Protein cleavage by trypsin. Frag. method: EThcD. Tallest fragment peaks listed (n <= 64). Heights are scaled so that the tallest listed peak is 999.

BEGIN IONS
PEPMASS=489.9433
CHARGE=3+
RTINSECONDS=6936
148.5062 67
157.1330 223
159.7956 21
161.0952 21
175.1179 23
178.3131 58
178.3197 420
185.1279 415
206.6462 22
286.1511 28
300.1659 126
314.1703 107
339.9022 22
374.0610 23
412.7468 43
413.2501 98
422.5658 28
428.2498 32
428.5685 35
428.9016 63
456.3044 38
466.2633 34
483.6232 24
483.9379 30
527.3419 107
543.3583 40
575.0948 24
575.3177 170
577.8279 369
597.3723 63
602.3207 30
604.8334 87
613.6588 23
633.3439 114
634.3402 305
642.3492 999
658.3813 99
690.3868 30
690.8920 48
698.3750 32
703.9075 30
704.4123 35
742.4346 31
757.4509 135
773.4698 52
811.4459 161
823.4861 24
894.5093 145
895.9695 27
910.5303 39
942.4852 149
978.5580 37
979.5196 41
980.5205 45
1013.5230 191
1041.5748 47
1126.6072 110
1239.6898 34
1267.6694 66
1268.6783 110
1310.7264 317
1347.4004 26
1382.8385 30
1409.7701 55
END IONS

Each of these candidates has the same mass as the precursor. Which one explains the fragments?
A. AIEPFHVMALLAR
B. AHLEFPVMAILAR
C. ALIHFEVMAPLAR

Pick A, AIEPFHVMALLAR.

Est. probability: 0.99
Peak assignments: a2 157.1330 | y1 175.1179 | b2 185.1279 | b3 314.1703 | c4 428.2498 | y11^3+ 428.5685 | z4 456.3044 | y12^3+ 466.2633 | p-H2O^3+ 483.9379 | z5 527.3419 | y5 543.3583 | c5 575.3177 | y10^2+ 577.8279 | y11-H2O^2+ 633.3439 | z11^2+ 634.3402 | y11^2+ 642.3492 | z6 658.3813 | z7 757.4509 | y7 773.4698 | c7 811.4459 | z8 894.5093 | y8 910.5303 | c8 942.4852 | c9 1013.5230 | z9 1041.5748 | c10 1126.6072 | c11 1239.6898 | z11 1267.6694 | z11+H 1268.6783 | c12 1310.7264